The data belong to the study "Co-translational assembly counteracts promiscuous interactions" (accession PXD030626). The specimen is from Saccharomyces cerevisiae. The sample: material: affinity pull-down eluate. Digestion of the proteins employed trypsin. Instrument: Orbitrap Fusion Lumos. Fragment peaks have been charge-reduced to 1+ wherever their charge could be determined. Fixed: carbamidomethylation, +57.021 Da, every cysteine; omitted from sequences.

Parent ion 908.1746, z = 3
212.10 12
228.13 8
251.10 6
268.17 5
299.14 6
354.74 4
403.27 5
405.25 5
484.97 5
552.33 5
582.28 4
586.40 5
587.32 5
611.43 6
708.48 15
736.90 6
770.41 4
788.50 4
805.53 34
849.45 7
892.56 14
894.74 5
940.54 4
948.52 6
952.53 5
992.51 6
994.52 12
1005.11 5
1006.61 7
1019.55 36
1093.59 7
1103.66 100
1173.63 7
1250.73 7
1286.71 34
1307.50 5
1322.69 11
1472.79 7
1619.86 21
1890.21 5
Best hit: SPLLSVHDVAPGLWFPNSPPPLILR [confident]
Mods: none
Chemical formula: C130H200N32O32
Matched intensity: 79%
Backbone bonds with an ion: 12 of 24
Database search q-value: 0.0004
Taxon: Saccharomyces cerevisiae
Marked peaks:
- y5, 611.43
- y6 +P, 708.48
- y6²⁺, 354.74
- y7 +P, 805.53
- y7²⁺, 403.27
- y8 +S, 892.56
- y9 +N, 1006.61
- y10 +P, 1103.66
- y10²⁺, 552.33
- y11 +F, 1250.73
- b8, 849.45
- b9 +V, 948.52
- b10 +A, 1019.55
- b12 +PG, 1173.63
- b12²⁺, 587.32
- b13 +L, 1286.71
- b14 +W, 1472.79
- b14²⁺, 736.90
- b15 +F, 1619.86
- y7-NH3, 788.50
- internal PN, 212.10
- internal VAP, 268.17
- internal PNS, 299.14
- internal PPPL, 405.25